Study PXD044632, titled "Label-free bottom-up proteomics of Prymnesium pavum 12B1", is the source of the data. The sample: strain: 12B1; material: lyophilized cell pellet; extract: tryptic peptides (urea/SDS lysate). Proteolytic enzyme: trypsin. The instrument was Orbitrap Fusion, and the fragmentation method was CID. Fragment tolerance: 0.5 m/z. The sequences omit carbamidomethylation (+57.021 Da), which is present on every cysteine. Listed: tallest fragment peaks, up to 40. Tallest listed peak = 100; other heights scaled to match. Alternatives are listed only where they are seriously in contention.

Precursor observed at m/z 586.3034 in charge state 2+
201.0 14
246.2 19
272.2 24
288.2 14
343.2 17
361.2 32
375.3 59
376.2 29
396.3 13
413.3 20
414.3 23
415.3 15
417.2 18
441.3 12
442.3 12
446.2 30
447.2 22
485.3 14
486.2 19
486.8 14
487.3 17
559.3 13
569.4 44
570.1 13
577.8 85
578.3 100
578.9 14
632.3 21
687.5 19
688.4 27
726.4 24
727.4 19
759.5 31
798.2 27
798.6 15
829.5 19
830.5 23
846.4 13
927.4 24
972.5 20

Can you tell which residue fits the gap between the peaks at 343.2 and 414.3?
Spacing 71.1 -> alanine (A), residue mass 71.0.

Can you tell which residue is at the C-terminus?
Arginine (R).

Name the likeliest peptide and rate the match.
AEAAAAQLAEAR [almost certain]

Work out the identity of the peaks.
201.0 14 b2
246.2 19 y2
272.2 24 b3
288.2 14 unknown
343.2 17 b4
361.2 32 unknown
375.3 59 y3
376.2 29 unknown
396.3 13 b5-H2O
413.3 20 unknown
414.3 23 b5
415.3 15 unknown
417.2 18 unknown
441.3 12 unknown
442.3 12 unknown
446.2 30 y4
447.2 22 unknown
485.3 14 b6
486.2 19 unknown
486.8 14 unknown
487.3 17 unknown
559.3 13 y5
569.4 44 unknown
570.1 13 unknown
577.8 85 unknown
578.3 100 prec-NH3++
578.9 14 unknown
632.3 21 unknown
687.5 19 y6
688.4 27 unknown
726.4 24 b8
727.4 19 unknown
759.5 31 unknown
798.2 27 unknown
798.6 15 unknown
829.5 19 y8
830.5 23 unknown
846.4 13 unknown
927.4 24 unknown
972.5 20 unknown